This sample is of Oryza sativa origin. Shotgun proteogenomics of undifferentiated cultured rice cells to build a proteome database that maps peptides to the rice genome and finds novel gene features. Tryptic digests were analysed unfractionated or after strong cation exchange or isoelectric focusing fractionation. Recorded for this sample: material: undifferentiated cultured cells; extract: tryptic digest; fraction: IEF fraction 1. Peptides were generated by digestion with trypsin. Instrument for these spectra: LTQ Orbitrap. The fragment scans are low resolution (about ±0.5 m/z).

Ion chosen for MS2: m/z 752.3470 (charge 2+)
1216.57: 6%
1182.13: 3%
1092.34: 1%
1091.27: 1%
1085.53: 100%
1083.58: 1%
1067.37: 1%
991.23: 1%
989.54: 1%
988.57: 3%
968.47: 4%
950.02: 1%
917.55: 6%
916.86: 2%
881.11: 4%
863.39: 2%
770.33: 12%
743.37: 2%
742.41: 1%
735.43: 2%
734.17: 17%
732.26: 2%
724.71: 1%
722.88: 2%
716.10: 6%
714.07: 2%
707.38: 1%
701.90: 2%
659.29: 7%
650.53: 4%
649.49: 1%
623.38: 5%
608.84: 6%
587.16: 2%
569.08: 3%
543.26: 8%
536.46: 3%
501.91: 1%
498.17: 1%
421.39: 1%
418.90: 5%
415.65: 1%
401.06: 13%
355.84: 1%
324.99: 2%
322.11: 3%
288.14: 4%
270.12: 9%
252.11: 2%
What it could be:
1. DATMPAFFSDVFR 0.99
Modifications: none
Monoisotopic mass: 1502.6864 Da
Error: -4.6 ppm
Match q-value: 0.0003
From protein: 24.1 kDa heat shock protein, mitochondrial (HSP24.1, Q6Z7V2)
Protein positions: 74-86
Neutral mass: 1502.679 Da
Order not shown by the fragments: D1-A2, D10-V11, F12-R13
Labelled peaks: 270.12: b3-H2O+ | 288.14: b3+ | 322.11: y2+ | 401.06: b4-H2O+ | 536.46: y4+ | 543.26: y9++ | 569.08: b6-H2O+ | 608.84: y10++ | 623.38: y5+ | 650.53: y11-H2O++ | 659.29: y11++ | 716.10: b7-H2O+ | 734.17: b7+ | 743.37: precursor-H2O++ | 770.33: y6+ | 917.55: y7+ | 968.47: b9+ | 988.57: y8+ | 989.54: y8+ 13C | 1085.53: y9+ | 1216.57: y10+